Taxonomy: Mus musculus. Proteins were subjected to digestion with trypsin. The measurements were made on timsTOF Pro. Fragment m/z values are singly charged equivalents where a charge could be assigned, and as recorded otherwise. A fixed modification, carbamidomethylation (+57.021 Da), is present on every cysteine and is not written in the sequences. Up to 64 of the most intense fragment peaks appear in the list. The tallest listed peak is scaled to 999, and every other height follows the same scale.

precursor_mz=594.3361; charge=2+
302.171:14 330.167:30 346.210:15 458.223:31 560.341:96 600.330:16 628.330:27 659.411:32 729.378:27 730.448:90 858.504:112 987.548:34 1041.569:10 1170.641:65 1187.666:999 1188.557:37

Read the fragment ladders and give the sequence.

The precursor ion at m/z 594.3361 carries charge 2+, so its neutral mass is 1186.658 Da.

y ions in order from the C-terminus, measured from water plus a proton (19.018):
y(n) 346.210: +327.192 = a gap, left open
y(n) 560.341: +214.131 = a gap consistent with L/I + T
y(n) 659.411: +99.070 = V
y(n) 730.448: +71.037 = A
y(n) 858.504: +128.056 = Q
y(n) 987.548: +129.044 = E
Gap from the last y ion to MH+: 200.12 = a gap consistent with L/I + S, or T + V

From a start of one proton (1.007), the b ions read from the N-terminal end:
b(n) 330.167: +329.160 = a gap, left open
b(n) 458.223: +128.056 = Q
b(n) 628.330: +170.107 = a gap consistent with A + V, or G + L/I
b(n) 729.378: +101.048 = T
b(n) 1041.569: +312.191 = tentatively R + R
What remains between the final b ion and the whole peptide (MH+, less water)? 128.09 = K

Joining the ladders at b 729.378 and y 346.210: 113.08 = L/I
Joining the ladders at b 1041.569 and y 346.210: 199.11 = a gap consistent with A + Q

Partial sequence: <200.12>EQAVTL<199.11>K. Mass does not tell L from I, so L stands for either.

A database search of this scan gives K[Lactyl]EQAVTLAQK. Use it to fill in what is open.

- K[Lactyl]: calculated 200.116, observed 200.12
- AQ: calculated 199.096, observed 199.11
Total: 1186.656 Da calculated, 1186.658 Da from the precursor.

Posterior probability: 90%
Peak identities: 302.171 (a2); 330.167 (b2); 346.210 (y3); 458.223 (b3); 560.341 (y5); 628.330 (b5); 659.411 (y6); 729.378 (b6); 730.448 (y7); 858.504 (y8); 987.548 (y9); 1041.569 (b9); 1187.666 (parent)